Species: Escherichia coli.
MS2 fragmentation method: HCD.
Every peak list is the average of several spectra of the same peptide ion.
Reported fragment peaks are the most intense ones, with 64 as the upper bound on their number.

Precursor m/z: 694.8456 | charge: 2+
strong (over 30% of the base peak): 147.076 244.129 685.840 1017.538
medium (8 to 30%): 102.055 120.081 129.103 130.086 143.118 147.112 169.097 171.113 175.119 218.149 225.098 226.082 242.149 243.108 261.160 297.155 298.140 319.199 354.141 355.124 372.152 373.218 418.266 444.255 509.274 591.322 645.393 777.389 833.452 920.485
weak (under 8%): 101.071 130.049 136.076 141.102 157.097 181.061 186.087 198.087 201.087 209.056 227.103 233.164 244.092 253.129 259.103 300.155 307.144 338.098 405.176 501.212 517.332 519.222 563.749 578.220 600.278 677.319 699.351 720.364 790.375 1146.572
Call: QNEPSGMQVVTAK
Match confidence: 99%
Modifications: none
Formula: C57H97N17O21S
Matched intensity: 45%
Bonds covered: 10 of 12
Source protein: Lon protease (lon, P0A9M0)
Protein's organism: Escherichia coli
Residues whose order the peaks leave open: Q1-N2, G6-M7
Peak identities:
147.112  y1 +K
218.149  y2 +A
319.199  y3 +T
418.266  y4 +V
517.332  y5 +V
645.393  y6 +Q
833.452  y8 +GM
920.485  y9 +S
1017.538  y10 +P
509.274  y10 2+
1146.572  y11 +E
243.108  b2 +QN
372.152  b3 +E
129.103  y1-H2O
130.086  y1-NH3
225.098  b2-H2O
226.082  b2-NH3
354.141  b3-H2O
355.124  b3-NH3
101.071  a1
685.840  prec-H2O 2+
501.212  int PSGMQ
600.278  int PSGMQV
102.055  Imm-E